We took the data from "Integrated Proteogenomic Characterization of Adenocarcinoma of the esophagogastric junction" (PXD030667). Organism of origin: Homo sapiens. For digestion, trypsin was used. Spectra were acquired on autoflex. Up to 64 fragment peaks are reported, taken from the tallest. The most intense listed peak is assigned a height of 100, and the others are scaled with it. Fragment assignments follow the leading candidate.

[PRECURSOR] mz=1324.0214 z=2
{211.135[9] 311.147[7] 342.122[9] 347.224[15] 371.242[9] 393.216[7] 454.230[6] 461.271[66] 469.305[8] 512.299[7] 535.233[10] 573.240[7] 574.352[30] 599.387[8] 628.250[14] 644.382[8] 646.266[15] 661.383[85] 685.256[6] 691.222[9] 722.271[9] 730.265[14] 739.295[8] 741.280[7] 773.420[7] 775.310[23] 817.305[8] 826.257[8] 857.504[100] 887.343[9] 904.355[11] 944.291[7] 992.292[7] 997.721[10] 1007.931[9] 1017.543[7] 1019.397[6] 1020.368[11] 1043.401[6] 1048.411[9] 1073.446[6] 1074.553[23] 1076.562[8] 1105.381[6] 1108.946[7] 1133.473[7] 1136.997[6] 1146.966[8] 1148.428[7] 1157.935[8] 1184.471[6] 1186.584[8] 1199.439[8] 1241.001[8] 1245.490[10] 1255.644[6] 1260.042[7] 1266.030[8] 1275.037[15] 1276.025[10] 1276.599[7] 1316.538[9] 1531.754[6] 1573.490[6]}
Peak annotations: 857.504 = y8 | 661.383 = y6 | 461.271 = y4 | 574.352 = y5 | 1074.553 = y10 | 775.310 = b7 | 646.266 = b6 | 347.224 = y3 | 1275.037 = parent-H3PO4++ | 628.250 = b6-H2O | 904.355 = b8 | 887.343 = b8-NH3 | 1157.935 = y20-NH3++ | 1186.584 = y11-NH3 | 1017.543 = y9 | 1148.428 = b10 | 1019.397 = b9 | 1573.490 = b13
First choice: SDISDQEEDEES[Phospho]EGC[Carbamidomethyl]PVSINLSK
Probability: 99%
Also possible: n/a
Molecular formula: C102H164N27O51PS | Cleavages seen: 12 of 22 | Protein's organism: Homo sapiens